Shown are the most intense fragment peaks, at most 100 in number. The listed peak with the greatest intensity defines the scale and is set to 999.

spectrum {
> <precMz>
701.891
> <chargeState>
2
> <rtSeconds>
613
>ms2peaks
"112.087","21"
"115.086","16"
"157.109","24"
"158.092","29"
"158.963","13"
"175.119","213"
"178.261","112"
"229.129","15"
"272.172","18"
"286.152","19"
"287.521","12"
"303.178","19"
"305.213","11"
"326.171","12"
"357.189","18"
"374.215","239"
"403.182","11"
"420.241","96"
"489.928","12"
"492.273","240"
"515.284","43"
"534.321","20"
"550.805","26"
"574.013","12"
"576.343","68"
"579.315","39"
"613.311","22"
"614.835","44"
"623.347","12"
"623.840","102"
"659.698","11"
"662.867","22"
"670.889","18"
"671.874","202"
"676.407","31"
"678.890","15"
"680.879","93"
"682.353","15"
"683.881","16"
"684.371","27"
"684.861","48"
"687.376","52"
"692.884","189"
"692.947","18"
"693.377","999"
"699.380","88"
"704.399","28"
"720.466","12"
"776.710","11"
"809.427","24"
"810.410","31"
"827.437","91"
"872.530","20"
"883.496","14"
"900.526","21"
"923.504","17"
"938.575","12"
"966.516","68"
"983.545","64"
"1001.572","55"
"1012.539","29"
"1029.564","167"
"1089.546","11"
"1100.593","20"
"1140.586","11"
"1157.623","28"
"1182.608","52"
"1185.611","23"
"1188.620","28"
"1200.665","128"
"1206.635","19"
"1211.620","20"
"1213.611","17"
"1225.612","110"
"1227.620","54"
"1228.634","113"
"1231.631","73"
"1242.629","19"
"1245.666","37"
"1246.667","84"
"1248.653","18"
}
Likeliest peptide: [+304.2071]-DRQPVEAGAR - 99%
Chemical formula: C52[13C]7H100N18[15N]2O19
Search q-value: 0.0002
From protein: Obscurin (Obscn, A2AAJ9)
Neutral mass: 1401.767 Da
Residues the ladder does not order: P4-V5
Fragment ions: 693.377 [precursor-17^2+], 492.273 [y9^2+], 374.215 [y4], 175.119 [y1], 692.884 [precursor-18^2+], 1029.564 [b6], 420.241 [b1], 827.437 [y8], 699.380 [y7], 576.343 [b2], 966.516 [y9-17], 983.545 [y9], 1001.572 [a6], 687.376 [b3-17], 614.835 [b9^2+], 515.284 [b6^2+], 579.315 [b8^2+], 810.410 [y8-17], 676.407 [a3], 158.092 [y1-17], 1012.539 [b6-17], 1157.623 [b8], 704.399 [b3], 550.805 [b7^2+], 809.427 [y8-18], 157.109 [y1-18], 112.087 [imm R-17], 900.526 [b5], 872.530 [a5], 1100.593 [b7], 286.152 [y3-17], 303.178 [y3], 357.189 [y4-17], 229.129 [y2-17], 682.353 [y7-17], 883.496 [b5-17], 326.171 [internal PVE], 305.213 [whole tag]

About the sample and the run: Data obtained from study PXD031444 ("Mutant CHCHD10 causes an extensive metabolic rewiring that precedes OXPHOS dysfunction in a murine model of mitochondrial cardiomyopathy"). Species of origin: Mus musculus. Recorded for this sample: material: heart. Peptides were generated by digestion with trypsin. The measurements used Orbitrap Fusion Lumos as the mass spectrometer and HCD for fragmentation.